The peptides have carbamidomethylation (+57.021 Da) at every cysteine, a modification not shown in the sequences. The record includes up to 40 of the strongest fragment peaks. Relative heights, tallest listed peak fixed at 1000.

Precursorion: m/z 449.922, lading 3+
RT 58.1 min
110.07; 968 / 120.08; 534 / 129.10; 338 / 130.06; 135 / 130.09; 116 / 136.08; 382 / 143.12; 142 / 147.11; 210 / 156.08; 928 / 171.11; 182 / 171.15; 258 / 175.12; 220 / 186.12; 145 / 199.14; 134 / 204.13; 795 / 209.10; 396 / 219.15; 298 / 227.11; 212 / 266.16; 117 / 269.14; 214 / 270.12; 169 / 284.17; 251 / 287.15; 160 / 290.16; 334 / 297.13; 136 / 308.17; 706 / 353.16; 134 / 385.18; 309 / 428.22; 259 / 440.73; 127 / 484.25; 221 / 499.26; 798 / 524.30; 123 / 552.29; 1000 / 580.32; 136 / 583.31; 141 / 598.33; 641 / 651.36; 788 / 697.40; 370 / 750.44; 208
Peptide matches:
  HAVPFVVVAGSHK 0.99
PTMs: none; Molecular formula: C63H98N18O15; Theoretical neutral mass: 1346.7459 Da; Backbone bonds with an ion: 9 of 12; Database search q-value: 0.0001; Precursor neutral mass: 1346.744 Da
Annotation:
552.29 b5
110.07 imm H
499.26 y5
651.36 b6
308.17 b3
598.33 y6
120.08 imm F
209.10 b2
697.40 y7
129.10 y1-H2O
290.16 b3-H2O
428.22 y4
171.15 int(VV-CO)
284.17 y2
147.11 y1
750.44 b7
171.11 int(AV)
143.12 int(AV-CO)
580.32 y6-H2O
353.16 int(AGSH)
199.14 int(VV)
524.30 a5
266.16 y2-H2O
130.09 y1-NH3

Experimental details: The protein sample was treated with trypsin for digestion. Data were collected on Q Exactive.